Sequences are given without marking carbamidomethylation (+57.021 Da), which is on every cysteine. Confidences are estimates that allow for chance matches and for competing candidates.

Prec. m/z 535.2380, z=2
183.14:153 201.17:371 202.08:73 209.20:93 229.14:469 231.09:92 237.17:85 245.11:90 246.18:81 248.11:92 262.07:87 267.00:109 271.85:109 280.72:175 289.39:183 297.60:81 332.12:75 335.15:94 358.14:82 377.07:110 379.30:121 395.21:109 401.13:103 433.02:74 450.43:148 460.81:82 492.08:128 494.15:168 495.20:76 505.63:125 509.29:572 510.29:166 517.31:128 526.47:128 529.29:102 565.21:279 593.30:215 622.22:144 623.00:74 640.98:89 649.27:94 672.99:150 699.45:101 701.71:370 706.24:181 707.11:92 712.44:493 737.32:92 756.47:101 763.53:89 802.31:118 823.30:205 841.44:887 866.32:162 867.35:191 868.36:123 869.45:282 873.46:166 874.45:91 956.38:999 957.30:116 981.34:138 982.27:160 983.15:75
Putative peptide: LDEFDDSTK (0.99)
Monoisotopic mass: 1068.4611 Da | Precursor error: +0.3 ppm | Intensity explained: 37% | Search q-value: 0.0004 | From protein: Protein zwilch homolog (Zwilch, Q8R060) | Residues: 309-317
Marked peaks: [(248.11, "y2"), (335.15, "y3"), (450.43, "y4"), (565.21, "y5"), (712.44, "y6"), (841.44, "y7"), (956.38, "y8"), (229.14, "b2"), (358.14, "b3"), (201.17, "a2"), (526.47, "p-H2O++"), (957.30, "y8 M+1")]

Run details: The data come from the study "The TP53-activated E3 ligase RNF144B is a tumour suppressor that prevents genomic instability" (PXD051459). The biological material was derived from Mus musculus. Sample details: material: oncogene-expressing (E1A, HRas G12V) mouse embryonic fibroblasts; genotype: control shRNA (Renilla); medium: DMEM with 10% FBS. Digestion was done with trypsin. Instrument: Orbitrap Eclipse; fragmentation: HCD. Fragment m/z values are accurate only to about 0.5.